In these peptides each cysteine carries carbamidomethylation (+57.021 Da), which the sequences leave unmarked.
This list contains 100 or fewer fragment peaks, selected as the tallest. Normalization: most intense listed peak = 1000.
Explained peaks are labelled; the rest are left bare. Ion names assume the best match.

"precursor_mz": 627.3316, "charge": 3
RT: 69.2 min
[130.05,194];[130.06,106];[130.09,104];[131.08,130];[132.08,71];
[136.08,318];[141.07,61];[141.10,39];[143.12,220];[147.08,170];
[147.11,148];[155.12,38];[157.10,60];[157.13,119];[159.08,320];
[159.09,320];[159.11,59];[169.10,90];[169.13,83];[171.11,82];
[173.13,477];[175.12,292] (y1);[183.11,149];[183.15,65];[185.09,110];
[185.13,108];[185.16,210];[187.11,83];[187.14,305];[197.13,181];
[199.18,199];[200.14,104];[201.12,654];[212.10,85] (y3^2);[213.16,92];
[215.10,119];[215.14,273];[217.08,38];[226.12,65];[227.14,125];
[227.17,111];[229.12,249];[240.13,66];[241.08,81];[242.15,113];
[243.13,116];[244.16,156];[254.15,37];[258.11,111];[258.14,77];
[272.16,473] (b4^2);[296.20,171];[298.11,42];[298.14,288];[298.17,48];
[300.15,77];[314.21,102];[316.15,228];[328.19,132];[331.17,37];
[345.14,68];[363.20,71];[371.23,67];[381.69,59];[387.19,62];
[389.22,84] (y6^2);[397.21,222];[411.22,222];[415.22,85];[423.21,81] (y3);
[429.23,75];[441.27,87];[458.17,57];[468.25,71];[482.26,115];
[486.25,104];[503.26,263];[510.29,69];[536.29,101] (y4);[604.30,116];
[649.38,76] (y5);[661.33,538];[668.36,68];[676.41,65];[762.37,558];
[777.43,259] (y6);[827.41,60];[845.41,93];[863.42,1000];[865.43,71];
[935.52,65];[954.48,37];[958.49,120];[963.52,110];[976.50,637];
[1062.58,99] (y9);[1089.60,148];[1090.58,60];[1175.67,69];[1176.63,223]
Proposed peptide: TRREM[Oxidation]QSVVQLIM[Oxidation]TR, 90%
Formula: C76H138N26O25S2
Monoisotopic mass: 1878.9768 Da
Precursor error: -2.0 ppm
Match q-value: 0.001
Measured neutral mass: 1878.973 Da

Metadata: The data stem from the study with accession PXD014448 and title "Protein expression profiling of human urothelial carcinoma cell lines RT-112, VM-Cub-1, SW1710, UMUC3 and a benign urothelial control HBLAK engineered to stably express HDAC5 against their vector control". The sample comes from Homo sapiens. Digestion protease: trypsin. Spectra were acquired by HCD fragmentation; the instrument was Q Exactive.